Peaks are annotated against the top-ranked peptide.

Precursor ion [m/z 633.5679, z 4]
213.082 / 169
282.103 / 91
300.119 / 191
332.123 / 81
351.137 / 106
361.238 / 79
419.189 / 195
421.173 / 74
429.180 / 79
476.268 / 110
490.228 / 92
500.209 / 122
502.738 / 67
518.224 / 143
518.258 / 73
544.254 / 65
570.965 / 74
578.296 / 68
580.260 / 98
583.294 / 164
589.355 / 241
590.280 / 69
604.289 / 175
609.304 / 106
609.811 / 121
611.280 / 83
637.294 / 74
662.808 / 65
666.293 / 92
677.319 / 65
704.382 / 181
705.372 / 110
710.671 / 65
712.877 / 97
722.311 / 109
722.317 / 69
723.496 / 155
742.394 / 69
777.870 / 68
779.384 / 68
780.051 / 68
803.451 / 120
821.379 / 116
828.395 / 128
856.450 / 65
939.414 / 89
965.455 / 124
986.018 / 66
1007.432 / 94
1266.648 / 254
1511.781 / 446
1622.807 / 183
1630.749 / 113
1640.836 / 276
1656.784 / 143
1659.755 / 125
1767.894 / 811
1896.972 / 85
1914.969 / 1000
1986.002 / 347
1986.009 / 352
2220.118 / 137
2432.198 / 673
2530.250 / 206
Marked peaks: 1914.969 -> y18 | 1767.894 -> y17 | 2432.198 -> y23 | 1511.781 -> y14 | 1986.002 -> y19 | 589.355 -> y5 | 300.119 -> internal-PDS | 1622.807 -> y15-NH3 | 704.382 -> y6 | 518.224 -> internal-PDSFA | 2220.118 -> y21 | 803.451 -> y7 | 821.379 -> b8 | 476.268 -> y4 | 712.877 -> y13 2+ | 1896.972 -> y18-H2O | 570.965 -> y16 3+ | 421.173 -> internal-DSFA
Top hit: VPDSFAFGAQSVGRGDHVDLDTLK (confidence 99%)
Modifications: none
Theoretical neutral mass: 2530.2452 Da
Share of listed intensity explained: 49%
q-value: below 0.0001
Species: Caulobacter vibrioides
Observed mass: 2530.242 Da
Order not fixed by the main ion series: P2-D3, S4-F5, A9-Q10, V12-H17, D21-K24

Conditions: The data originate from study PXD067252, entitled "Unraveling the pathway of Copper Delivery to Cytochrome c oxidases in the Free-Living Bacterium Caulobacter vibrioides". The sample was sourced from Caulobacter vibrioides NA1000. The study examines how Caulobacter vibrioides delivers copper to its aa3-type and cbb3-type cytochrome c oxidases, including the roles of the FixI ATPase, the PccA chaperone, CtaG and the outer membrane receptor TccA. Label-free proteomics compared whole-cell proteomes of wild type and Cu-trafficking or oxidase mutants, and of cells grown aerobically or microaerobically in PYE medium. Sample details: strain: NA1000; material: whole cells. Peptides were produced with trypsin as the protease. Acquisition was done on timsTOF Pro.